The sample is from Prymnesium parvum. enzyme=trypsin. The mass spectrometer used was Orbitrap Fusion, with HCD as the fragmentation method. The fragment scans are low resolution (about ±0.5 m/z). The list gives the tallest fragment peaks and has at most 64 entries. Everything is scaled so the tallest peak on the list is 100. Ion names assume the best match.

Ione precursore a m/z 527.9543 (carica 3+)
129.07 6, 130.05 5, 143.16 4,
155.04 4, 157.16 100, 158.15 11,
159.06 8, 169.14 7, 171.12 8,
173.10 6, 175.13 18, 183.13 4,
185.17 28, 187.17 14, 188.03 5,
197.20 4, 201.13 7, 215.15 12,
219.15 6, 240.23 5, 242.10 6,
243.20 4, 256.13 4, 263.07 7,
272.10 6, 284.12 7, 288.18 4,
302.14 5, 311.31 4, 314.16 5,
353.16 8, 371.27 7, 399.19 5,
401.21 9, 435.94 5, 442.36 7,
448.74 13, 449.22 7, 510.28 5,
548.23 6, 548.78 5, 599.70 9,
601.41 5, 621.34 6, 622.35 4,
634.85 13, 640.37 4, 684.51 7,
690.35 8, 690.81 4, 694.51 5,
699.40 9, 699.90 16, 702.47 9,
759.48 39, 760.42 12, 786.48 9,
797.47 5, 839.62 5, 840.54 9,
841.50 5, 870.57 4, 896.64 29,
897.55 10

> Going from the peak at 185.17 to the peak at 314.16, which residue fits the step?
Gap: 128.99 | Match: glutamate (E) | Residue mass: 129.04

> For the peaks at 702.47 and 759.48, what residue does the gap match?
The two peaks differ by 57.01; this matches glycine (G), residue mass 57.02.

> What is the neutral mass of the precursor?
By the relation M = (m/z − 1.00728) × 3, M is 1580.841 Da.

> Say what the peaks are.
175.13,y1 +R
288.18,y2 +L
401.21,y3 +L
601.41,y5 +AE
702.47,y6 +T
759.48,y7 +G
896.64,y8 +H
448.74,y8++
599.70,y11++ +TSL
634.85,y12++ +A
699.40,y13++ +E
185.17,b2 +AI
314.16,b3 +E
157.16,a2 or y1-H2O
760.42,y7 13C
897.55,y8 13C

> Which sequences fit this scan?
AIEATSLHGTAELLR (secure, 99%)